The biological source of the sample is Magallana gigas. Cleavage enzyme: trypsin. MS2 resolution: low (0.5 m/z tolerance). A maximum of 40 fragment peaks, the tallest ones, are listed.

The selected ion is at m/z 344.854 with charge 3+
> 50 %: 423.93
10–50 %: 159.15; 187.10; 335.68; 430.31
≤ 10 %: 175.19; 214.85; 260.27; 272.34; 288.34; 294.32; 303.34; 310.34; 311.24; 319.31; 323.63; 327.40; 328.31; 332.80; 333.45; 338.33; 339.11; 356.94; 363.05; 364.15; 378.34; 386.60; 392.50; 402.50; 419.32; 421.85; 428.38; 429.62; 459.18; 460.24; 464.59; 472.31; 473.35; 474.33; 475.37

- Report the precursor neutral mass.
  Using (m/z − 1.00728) × 3, the mass is 1031.540 Da.

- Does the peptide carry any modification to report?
  No modifications to list.

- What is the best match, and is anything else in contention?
    DAFRDPALK	98%

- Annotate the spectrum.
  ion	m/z
y2 +LK	260.27
y4 +PA	428.38
y7++ +FRD	423.93
b2 +DA	187.10
a2	159.15